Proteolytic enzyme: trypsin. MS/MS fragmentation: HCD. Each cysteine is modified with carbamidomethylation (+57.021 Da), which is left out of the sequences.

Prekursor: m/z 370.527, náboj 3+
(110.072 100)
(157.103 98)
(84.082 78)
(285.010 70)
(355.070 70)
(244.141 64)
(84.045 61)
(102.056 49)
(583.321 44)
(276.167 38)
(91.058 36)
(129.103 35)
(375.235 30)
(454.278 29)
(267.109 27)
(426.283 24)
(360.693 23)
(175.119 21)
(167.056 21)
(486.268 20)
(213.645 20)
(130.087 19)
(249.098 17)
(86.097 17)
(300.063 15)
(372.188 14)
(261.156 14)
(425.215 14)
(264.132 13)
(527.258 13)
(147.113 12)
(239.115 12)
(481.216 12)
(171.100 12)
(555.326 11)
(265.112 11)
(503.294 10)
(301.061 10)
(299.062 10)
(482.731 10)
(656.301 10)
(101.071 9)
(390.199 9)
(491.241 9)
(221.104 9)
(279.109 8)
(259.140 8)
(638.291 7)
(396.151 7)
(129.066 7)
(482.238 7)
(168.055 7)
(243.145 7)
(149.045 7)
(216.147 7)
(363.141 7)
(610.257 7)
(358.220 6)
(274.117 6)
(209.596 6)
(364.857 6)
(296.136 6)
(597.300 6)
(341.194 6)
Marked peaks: [(147.113, "y1 +K"), (261.156, "y2 +N"), (390.199, "y3 +E"), (527.258, "y4 +H"), (264.132, "y4^2"), (656.301, "y5 +E"), (244.141, "b2 +RS"), (341.194, "b3 +P"), (171.100, "b3^2"), (454.278, "b4 +I"), (583.321, "b5 +E"), (360.693, "b6^2 +H"), (425.215, "b7^2 +E"), (482.238, "b8^2 +N"), (129.103, "y1-18"), (130.087, "y1-17"), (243.145, "y2-18"), (372.188, "y3-18"), (638.291, "y5-18"), (216.147, "a2"), (426.283, "a4"), (555.326, "a5"), (364.857, "precursor-17^3"), (396.151, "int(EHE)"), (84.045, "imm(E-18)"), (84.082, "imm(K-17)"), (86.097, "imm(L/I)"), (102.056, "imm(E)"), (110.072, "imm(H)")]
What it could be: {"RSPIEHENK": "90%"}
PTMs: none
Formula: C46H76N16O16
Monoisotopic mass: 1108.5625 Da
Share of listed intensity explained: 52%
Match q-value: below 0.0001